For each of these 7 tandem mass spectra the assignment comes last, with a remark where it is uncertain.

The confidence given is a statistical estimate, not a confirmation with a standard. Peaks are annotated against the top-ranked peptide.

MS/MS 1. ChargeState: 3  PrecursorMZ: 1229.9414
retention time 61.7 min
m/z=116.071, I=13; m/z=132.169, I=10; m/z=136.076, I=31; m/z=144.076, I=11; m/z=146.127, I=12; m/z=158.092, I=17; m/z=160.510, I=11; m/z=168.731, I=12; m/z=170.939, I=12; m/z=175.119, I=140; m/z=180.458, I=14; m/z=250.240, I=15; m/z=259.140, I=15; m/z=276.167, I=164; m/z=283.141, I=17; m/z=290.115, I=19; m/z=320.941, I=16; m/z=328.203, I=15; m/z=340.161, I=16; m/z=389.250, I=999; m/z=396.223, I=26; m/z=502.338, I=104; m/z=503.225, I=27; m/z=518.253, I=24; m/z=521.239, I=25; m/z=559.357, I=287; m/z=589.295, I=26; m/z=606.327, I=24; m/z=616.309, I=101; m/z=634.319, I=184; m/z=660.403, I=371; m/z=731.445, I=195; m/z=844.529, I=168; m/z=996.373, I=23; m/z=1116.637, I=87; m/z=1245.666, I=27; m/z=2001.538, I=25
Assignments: imm Y 136.076 | y1-NH3 158.092 | y1 175.119 | y2-NH3 259.140 | y2 276.167 | b3-H2O 290.115 | y3 389.250 | y4 502.338 | b6-H2O 503.225 | b6 521.239 | y5 559.357 | a7 606.327 | b7-H2O 616.309 | b7 634.319 | y6 660.403 | y7 731.445 | y8 844.529 | y11 1116.637 | y12 1245.666
Matches:
1. YGSAAALPSNSFTSGDIVGLYDAANEGSQLATGILTR: strong, 90%
Modified residues: none
Explained intensity: 91%
Bond coverage: 12 of 36
Measured neutral mass: 3686.802 Da

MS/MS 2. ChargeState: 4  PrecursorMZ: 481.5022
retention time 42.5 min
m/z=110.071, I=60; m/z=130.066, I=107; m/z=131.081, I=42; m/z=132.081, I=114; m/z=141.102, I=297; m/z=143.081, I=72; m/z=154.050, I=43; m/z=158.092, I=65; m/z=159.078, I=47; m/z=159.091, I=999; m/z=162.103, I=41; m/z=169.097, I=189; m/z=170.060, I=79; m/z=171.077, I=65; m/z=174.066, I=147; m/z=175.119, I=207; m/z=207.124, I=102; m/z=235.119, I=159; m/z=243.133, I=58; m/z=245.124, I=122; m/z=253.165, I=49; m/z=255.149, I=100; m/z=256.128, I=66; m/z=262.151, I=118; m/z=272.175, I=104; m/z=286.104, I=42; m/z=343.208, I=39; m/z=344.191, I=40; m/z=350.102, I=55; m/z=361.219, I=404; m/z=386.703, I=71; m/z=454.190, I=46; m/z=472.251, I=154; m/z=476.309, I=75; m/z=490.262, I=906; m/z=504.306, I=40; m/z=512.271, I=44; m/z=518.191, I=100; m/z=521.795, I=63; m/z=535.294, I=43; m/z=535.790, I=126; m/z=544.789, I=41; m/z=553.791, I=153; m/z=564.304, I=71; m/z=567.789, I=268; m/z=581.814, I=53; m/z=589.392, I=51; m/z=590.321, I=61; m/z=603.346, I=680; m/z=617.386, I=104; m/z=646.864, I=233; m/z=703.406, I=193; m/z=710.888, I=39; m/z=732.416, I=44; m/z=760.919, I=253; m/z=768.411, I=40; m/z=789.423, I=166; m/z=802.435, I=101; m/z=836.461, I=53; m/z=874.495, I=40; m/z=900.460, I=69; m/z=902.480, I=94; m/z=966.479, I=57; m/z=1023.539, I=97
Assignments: imm H 110.071 | internal AS-CO 131.081 | a2 141.102 | y1-NH3 158.092 | internal AS 159.078 | imm W 159.091 | b2 169.097 | y1 175.119 | internal PH-CO 207.124 | internal PH 235.119 | internal LE 243.133 | y2-NH3 245.124 | b3 256.128 | y2 262.151 | y3-H2O 343.208 | y3-NH3 344.191 | internal SM[+15.9949]D 350.102 | y3 361.219 | y6-NH3^2 386.703 | b5-CH4SO 454.190 | y4-H2O 472.251 | y4 490.262 | internal LRPH 504.306 | y8^2 512.271 | b5 518.191 | b10^2 567.789 | y9-NH3^2 581.814 | y9^2 590.321 | y5 603.346 | y10^2 646.864 | y11^2 703.406 | y12^2 760.919 | y6 789.423 | b8-CH4SO 836.461 | b8 900.460 | y8 1023.539
Matches:
1. PASM[+15.9949]DLLRPHWLEVSR: very strong, 99%
Modified residues: oxidation on M4
Explained intensity: 76%
Bond coverage: 13 of 15
Measured neutral mass: 1921.980 Da

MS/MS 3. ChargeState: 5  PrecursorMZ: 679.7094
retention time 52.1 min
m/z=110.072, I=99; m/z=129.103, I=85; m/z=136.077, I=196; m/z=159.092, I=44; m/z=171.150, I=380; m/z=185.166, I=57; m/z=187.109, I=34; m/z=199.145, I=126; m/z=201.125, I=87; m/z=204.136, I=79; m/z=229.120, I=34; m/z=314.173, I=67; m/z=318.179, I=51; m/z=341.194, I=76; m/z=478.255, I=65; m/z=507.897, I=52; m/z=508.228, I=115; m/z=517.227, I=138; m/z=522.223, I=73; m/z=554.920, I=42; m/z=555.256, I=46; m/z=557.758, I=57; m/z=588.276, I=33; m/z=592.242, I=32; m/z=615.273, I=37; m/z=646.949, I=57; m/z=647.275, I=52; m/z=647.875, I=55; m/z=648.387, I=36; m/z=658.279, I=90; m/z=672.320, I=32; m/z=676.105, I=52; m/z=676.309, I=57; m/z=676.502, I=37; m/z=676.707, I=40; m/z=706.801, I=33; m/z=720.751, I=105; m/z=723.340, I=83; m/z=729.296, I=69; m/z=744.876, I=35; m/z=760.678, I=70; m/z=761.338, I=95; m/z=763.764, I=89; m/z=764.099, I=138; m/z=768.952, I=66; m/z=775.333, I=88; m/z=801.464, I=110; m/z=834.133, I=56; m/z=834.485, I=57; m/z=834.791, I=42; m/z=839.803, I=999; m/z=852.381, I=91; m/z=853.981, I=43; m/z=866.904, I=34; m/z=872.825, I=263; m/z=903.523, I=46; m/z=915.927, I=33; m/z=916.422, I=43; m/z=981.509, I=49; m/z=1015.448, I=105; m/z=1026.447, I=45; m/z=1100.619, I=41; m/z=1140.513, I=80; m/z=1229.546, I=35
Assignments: imm H 110.072 | y1-H2O 129.103 | imm Y 136.077 | imm W 159.092 | y2-NH3 187.109 | y2 204.136 | y3 341.194 | y4 478.255 | y8^2 508.228 | b8-NH3^2 522.223 | y9^2 557.758 | b5-NH3 592.242 | y10^2 615.273 | b17^3 646.949 | b12-NH3^2 658.279 | precursor-NH3^5 676.105 | precursor-NH3^5 iso1 676.309 | b13-NH3^2 706.801 | y6 723.340 | b6-NH3 729.296 | b20^3 760.678 | b14-NH3^2 775.333 | y7 852.381 | y8 1015.448 | y10 1229.546
Matches:
1. QEVDHHWQASGGPHIVC[+57.0215]ILDVYENMHHGK picked at isotope +1: weak, 50%
2. QEVDHHWQ[+0.9840]ASGGPHIVC[+57.0215]ILDVYENMHHGK: very weak, 20%
3. Q[+0.9840]EVDHHWQASGGPHIVC[+57.0215]ILDVYENMHHGK: very weak, 20%
Measured neutral mass: 3393.511 Da (M+1 peak)

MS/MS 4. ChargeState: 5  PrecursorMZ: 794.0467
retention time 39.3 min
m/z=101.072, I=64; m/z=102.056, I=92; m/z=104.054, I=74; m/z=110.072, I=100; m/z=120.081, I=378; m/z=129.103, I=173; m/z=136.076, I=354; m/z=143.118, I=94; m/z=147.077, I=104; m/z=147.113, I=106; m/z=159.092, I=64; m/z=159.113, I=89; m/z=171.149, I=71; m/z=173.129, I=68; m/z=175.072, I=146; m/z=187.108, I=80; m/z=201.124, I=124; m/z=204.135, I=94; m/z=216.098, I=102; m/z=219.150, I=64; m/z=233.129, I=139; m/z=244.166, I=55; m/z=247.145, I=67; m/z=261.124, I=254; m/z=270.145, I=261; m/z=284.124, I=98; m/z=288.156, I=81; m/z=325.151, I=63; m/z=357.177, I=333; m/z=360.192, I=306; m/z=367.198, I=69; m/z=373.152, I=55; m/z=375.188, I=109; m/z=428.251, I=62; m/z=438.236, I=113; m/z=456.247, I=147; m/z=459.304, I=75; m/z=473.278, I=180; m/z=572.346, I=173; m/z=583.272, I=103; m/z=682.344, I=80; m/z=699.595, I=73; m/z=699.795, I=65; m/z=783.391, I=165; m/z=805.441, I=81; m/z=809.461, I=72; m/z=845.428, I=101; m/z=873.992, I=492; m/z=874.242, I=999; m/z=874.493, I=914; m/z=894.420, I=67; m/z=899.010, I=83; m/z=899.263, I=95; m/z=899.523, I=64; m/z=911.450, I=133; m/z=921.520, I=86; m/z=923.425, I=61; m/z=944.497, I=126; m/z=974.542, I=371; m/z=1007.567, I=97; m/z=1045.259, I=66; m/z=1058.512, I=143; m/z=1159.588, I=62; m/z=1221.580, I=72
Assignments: imm Q 101.072 | imm E 102.056 | imm H 110.072 | imm F 120.081 | y1-H2O 129.103 | imm Y 136.076 | a2 147.077 | y1 147.113 | b2 175.072 | b3-H2O 270.145 | b3 288.156 | b4-H2O 357.177 | internal VPY 360.192 | b4 375.188 | internal EVKA 428.251 | b5-H2O 456.247 | y4 459.304 | internal PYVI 473.278 | internal PYVIV 572.346 | y8 921.520 | y26^3 974.542 | y27^3 1007.567 | y28^3 1045.259
Matches:
1. SSLSVPYVIVPLKTGLQEVEVKAAVYHHFISDGVRK: strong, 90%
Modified residues: none
Explained intensity: 40%
Bond coverage: 9 of 35
Measured neutral mass: 3965.197 Da

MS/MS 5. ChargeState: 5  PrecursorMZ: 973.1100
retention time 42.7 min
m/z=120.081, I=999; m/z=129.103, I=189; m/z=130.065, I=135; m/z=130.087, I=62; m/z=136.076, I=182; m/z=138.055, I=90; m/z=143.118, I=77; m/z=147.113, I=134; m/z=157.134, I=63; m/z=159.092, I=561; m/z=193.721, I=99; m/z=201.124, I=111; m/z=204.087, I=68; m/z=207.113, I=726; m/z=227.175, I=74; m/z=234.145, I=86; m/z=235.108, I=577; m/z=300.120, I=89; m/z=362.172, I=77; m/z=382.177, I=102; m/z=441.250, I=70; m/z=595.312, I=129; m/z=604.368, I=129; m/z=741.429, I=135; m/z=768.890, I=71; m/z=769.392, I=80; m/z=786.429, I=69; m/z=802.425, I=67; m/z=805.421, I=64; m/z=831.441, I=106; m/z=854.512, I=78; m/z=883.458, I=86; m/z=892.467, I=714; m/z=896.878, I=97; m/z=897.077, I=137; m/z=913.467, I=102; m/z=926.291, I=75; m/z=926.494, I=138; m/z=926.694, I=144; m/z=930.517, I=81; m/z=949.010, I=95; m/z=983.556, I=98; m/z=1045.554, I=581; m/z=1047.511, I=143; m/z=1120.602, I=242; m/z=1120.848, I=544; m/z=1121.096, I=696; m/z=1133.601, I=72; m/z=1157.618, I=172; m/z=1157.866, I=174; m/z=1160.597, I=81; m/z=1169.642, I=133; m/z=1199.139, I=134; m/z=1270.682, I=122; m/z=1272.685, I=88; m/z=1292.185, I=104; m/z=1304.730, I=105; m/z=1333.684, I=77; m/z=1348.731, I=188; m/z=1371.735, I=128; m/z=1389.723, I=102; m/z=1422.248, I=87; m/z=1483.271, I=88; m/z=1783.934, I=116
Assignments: imm F 120.081 | y1-H2O 129.103 | y1-NH3 130.087 | y1 147.113 | imm W 159.092 | internal TV 201.124 | a2 207.113 | internal IL 227.175 | y2 234.145 | b2 235.108 | internal PDS 300.120 | b3 382.177 | y16^3 595.312 | y6 604.368 | y7 741.429 | y14^2 786.429 | y8 854.512 | y16-H2O^2 883.458 | y16^2 892.467 | y37^5 896.878 | y37^5 iso1 897.077 | y38^5 926.291 | y38^5 iso1 926.494 | y38^5 iso2 926.694 | y17^2 949.010 | y9 983.556 | y29^3 1133.601 | y10 1169.642 | y11 1270.682 | b21^2 1333.684 | y12 1371.735 | b23^2 1483.271 | y16 1783.934
Matches:
1. SFFPEN[+0.9840]WLWRVETVDRFQILTLWLPDSLTTWEIHGLSLSK: weak, 45%
2. SFFPENWLWRVETVDRFQ[+0.9840]ILTLWLPDSLTTWEIHGLSLSK: very weak, 35%
3. SFFPENWLWRVETVDRFQILTLWLPDSLTTWEIHGLSLSK picked at isotope +1: very weak, 5%
Measured neutral mass: 4860.514 Da

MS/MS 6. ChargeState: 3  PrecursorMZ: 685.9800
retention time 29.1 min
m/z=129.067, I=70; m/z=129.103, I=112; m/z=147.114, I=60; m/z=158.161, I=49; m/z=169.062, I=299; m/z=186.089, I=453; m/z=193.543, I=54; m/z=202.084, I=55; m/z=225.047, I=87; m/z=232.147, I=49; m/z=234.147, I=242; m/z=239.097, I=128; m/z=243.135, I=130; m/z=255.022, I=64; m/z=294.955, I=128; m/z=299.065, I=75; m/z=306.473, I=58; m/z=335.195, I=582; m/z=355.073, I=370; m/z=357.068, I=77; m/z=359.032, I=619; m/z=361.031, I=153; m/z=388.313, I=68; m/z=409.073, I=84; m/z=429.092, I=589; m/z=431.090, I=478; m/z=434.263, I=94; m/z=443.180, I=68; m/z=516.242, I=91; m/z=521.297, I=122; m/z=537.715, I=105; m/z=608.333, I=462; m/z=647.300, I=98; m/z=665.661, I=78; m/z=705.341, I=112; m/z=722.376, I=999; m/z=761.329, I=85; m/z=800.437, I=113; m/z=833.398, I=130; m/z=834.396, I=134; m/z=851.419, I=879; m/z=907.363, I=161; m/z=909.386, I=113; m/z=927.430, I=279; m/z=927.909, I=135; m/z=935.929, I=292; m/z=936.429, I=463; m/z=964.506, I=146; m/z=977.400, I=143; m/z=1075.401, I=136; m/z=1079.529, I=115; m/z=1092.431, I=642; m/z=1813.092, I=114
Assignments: y1-H2O 129.103 | y1 147.114 | b2-NH3 169.062 | b2 186.089 | internal NS 202.084 | y2 234.147 | internal LE 243.135 | y3 335.195 | y4 434.263 | b5 516.242 | y5 521.297 | b10-H2O^2 537.715 | y6 608.333 | y7-NH3 705.341 | y7 722.376 | b7 761.329 | y8-H2O 833.398 | y8-NH3 834.396 | y8 851.419 | y17^2 935.929 | y17^2 iso1 936.429 | y9 964.506 | b9 977.400 | b10-NH3 1075.401 | y10 1079.529 | b10 1092.431
Matches:
1. GQSDKMNTDDLENSSVTSK: very strong, 99%
Modified residues: none
Explained intensity: 62%
Bond coverage: 13 of 18
Measured neutral mass: 2054.918 Da

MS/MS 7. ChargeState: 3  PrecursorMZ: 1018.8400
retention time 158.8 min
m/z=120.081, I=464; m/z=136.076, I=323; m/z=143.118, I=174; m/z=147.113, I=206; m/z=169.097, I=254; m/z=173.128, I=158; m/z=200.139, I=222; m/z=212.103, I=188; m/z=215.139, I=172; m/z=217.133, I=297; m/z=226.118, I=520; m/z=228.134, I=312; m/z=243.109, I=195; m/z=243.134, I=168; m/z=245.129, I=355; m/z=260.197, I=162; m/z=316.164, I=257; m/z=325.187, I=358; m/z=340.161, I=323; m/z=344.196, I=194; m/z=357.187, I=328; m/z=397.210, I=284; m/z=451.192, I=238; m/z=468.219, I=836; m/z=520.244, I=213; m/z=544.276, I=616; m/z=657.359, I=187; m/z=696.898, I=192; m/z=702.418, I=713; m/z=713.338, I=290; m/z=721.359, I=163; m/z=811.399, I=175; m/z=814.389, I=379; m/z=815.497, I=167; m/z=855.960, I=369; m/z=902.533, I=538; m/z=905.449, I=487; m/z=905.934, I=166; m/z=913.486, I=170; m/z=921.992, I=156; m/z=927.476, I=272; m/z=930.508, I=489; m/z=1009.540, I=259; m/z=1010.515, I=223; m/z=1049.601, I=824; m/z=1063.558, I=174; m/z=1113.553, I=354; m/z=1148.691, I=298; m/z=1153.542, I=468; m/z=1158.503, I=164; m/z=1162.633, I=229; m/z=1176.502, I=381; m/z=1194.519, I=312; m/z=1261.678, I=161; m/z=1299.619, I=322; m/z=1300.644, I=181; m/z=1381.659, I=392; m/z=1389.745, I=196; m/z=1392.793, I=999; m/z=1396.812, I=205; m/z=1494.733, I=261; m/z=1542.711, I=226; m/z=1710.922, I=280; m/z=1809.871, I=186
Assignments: imm F 120.081 | y1 147.113 | a2 215.139 | b2 243.134 | y2 260.197 | internal PQN 340.161 | internal PFV 344.196 | internal PQNQ 468.219 | y13^2 696.898 | y7 702.418 | y8 815.497 | y9 902.533 | y17-NH3^2 921.992 | y17^2 930.508 | y10 1049.601 | b11-H2O 1176.502 | b11 1194.519 | y13 1392.793
Matches:
1. LEDGTEFDSSLPQNQPFVFSLGTGQVIK picked at isotope +1: strong, 90%
Modified residues: none
Explained intensity: 37%
Bond coverage: 9 of 27
Measured neutral mass: 3053.498 Da (M+1 peak)

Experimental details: Sample organism: Homo sapiens. Proteolytic enzyme: trypsin. Fragment ions were generated by HCD.